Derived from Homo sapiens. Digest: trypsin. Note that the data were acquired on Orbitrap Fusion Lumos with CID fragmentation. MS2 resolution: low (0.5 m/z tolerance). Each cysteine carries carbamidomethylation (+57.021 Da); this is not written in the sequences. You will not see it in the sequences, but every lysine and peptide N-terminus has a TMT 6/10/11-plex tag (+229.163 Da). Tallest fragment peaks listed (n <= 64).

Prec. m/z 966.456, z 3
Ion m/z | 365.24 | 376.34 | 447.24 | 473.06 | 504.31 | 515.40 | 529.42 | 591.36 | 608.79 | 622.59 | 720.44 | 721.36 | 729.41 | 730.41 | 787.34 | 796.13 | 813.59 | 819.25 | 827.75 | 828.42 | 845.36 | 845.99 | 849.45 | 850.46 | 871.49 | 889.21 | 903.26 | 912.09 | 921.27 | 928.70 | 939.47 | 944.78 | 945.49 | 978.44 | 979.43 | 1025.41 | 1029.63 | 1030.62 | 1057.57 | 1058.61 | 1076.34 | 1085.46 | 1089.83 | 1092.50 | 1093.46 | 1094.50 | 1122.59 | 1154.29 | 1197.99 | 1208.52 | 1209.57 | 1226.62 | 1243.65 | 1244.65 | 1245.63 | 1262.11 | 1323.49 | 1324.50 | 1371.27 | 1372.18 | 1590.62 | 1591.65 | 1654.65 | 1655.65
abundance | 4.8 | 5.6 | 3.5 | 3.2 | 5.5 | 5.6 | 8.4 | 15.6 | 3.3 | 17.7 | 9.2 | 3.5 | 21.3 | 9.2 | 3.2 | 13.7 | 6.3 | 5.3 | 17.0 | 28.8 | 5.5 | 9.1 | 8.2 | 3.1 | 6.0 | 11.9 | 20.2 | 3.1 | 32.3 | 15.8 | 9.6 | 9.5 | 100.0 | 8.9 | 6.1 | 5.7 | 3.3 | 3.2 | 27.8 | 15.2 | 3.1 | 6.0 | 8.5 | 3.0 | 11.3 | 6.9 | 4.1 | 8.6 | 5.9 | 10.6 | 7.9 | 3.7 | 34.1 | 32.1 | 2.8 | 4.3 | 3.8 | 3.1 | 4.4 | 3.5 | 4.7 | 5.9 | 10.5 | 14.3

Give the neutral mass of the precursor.
2896.346 Da, where the mass equals 3 times (m/z − 1.00728).

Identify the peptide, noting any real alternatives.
{"RVEDQSIWPSM(+15.99)DDDEEESGAK": 0.99}

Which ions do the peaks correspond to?
y(1) (376.34); y(2) (447.24); y(3) (504.31); y(4) (591.36); y(5) (720.44); y(6) (849.45); y(7) (978.44); y(8) (1093.46); y(9) (1208.52); y(10) (1323.49); y(13) (1654.65); y(13)++ (827.75); y(14)++ (921.27); y(17)++ (1085.46); b(4) (729.41); b(4)++ (365.24); b(7) (1057.57); b(7)++ (529.42); b(8) (1243.65); b(8)++ (622.59); b(12)++ (845.36); b(13)++ (903.26); b(15)++ (1025.41); b(16)++ (1089.83); b(17)++ (1154.29); b(8)-NH3 (1226.62); a(7) (1029.63); y(5) iso1 (721.36); b(4) iso1 (730.41); y(6) iso1 (850.46); y(7) iso1 (979.43); b(7) iso1 (1058.61); y(8) iso1 (1094.50); y(9) iso1 (1209.57); b(8) iso1 (1244.65); y(10) iso1 (1324.50)

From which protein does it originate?
Transmembrane protein 115 (TMEM115, Q12893), residues 297 to 317.

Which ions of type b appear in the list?
b4, b7, b8, b12, b13, b15, b16 and b17.

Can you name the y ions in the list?
y1, y2, y3, y4, y5, y6, y7, y8, y9, y10, y13, y14 and y17.

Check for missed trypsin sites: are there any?
1: after R1.